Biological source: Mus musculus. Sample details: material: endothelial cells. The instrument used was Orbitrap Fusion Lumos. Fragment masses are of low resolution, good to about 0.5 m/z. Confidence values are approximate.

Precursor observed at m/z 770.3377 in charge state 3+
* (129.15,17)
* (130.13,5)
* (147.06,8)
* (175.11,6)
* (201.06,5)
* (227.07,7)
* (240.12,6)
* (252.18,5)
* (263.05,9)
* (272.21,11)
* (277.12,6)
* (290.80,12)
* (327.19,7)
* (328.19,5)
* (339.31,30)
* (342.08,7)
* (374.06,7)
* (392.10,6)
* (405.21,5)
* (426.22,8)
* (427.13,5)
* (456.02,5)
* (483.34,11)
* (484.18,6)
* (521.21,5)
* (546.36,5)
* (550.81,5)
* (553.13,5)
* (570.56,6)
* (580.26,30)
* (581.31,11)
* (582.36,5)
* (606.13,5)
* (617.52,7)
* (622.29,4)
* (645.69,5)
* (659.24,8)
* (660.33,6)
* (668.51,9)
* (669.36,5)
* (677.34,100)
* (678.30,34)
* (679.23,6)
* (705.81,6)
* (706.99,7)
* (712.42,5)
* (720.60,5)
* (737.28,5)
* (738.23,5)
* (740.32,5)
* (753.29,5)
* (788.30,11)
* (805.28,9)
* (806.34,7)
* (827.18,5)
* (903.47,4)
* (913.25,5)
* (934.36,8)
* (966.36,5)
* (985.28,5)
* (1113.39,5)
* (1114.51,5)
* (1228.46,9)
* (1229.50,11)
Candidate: [Gln->pyro-Glu]-QSKPEDSASAEDM[Oxidation]EQPPGPGPR
Conf.: firm, 99%
PTMs: cyclisation to pyroglutamate on the N-terminus and oxidation on M13
Chemical formula: C94H145N27O39S
Monoisotopic mass: 2307.9914 Da
Share of listed intensity explained: 59%
Bonds covered: 14 of 21
Protein match: Gem-associated protein 5 (Gemin5, Q8BX17)
Position in protein: 1313-1334
Protein's organism: Mus musculus
Order not fixed by the main ion series: Q1-K3, P4-E5, S7-S9, A10-E11, P19-G20
Explained peaks: 175.11 -> y1; 272.21 -> y2; 426.22 -> y4; 483.34 -> y5; 580.26 -> y6; 290.80 -> y6²⁺; 677.34 -> y7; 339.31 -> y7²⁺; 805.28 -> y8; 934.36 -> y9; 327.19 -> b3; 553.13 -> b5; 277.12 -> b5²⁺; 668.51 -> b6; 913.25 -> b9; 1113.39 -> b11; 1228.46 -> b12; 659.24 -> y7-H2O; 788.30 -> y8-NH3; 737.28 -> b7-H2O; 966.36 -> b10-H2O; 581.31 -> y6 13C; 669.36 -> b6 13C; 678.30 -> y7 13C